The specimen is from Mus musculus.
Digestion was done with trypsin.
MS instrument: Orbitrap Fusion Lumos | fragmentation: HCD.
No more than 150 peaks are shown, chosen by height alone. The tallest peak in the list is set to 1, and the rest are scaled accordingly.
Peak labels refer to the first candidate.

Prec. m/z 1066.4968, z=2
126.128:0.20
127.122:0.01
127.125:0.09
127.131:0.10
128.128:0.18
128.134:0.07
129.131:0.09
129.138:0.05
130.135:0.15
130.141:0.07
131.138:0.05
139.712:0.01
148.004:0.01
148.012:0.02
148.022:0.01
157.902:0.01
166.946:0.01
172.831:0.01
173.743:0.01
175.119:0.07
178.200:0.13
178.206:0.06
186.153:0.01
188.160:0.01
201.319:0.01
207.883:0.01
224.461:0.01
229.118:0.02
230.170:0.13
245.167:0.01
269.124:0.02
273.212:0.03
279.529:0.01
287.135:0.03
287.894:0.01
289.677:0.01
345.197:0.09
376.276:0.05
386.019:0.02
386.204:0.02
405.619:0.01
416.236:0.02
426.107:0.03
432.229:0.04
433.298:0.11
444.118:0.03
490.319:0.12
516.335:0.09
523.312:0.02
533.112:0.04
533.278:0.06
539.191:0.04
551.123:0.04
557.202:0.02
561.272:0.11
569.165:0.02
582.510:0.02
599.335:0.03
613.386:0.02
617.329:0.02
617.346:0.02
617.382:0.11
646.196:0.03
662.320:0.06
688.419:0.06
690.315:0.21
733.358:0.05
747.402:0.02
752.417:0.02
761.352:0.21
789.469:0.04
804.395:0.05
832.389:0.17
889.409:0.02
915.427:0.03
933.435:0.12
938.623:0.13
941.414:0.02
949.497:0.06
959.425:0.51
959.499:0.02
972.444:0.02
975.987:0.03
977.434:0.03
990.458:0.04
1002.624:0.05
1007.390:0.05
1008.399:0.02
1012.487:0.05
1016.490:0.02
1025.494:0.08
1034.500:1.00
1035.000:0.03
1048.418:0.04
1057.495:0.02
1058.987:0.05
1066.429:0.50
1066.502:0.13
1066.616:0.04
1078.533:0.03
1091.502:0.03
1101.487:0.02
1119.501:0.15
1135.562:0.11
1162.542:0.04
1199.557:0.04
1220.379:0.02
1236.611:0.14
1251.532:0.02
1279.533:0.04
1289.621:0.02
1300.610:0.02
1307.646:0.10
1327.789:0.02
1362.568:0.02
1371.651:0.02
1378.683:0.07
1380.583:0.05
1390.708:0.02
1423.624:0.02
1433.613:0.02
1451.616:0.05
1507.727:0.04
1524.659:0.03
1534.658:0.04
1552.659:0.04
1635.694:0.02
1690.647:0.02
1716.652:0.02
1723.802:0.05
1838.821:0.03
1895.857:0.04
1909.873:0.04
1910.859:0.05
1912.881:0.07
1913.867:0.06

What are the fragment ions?
376.276 is y1, 433.298 is y2, 752.417 is y5, 1199.557 is y9, 1300.610 is y10, 1371.651 is y11, 345.197 is b1, 432.229 is b2, 561.272 is b3, 690.315 is b4, 761.352 is b5, 832.389 is b6, 933.435 is b7, 990.458 is b8, 1119.501 is b9, 1279.533 is b10, 1380.583 is b11, 1451.616 is b12, 1552.659 is b13, 516.335 is y3-CH4SO, 617.382 is y4-CH4SO, 688.419 is y5-CH4SO, 789.469 is y6-CH4SO, 949.497 is y7-CH4SO, 1135.562 is y9-CH4SO, 1236.611 is y10-CH4SO, 1307.646 is y11-CH4SO, 1378.683 is y12-CH4SO, 1507.727 is y13-CH4SO, 1723.802 is y15-CH4SO, 915.427 is b7-H2O, 972.444 is b8-H2O, 1101.487 is b9-H2O, 1362.568 is b11-H2O, 1433.613 is b12-H2O, 1534.658 is b13-H2O, 1635.694 is b14-CH4SO, 533.278 is a3, 662.320 is a4, 733.358 is a5, 804.395 is a6, 1091.502 is a9, 1251.532 is a10, 1423.624 is a12, 1034.500 is p-CH4SO(2+), 1057.495 is p-H2O(2+), 1066.502 is p(2+), 230.170 is whole tag, 126.128 is tag reporter, 127.122 is tag reporter, 127.125 is tag reporter, 127.131 is tag reporter, 128.128 is tag reporter, 128.134 is tag reporter, 129.131 is tag reporter, 129.138 is tag reporter, 130.135 is tag reporter, 130.141 is tag reporter, 131.138 is tag reporter, 1035.000 is p-CH4SO(2+)+i

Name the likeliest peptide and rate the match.
(+229.16)-DSEEAATGEC(+57.02)TATM(+15.99)GK(+229.16) (confidence 0.99)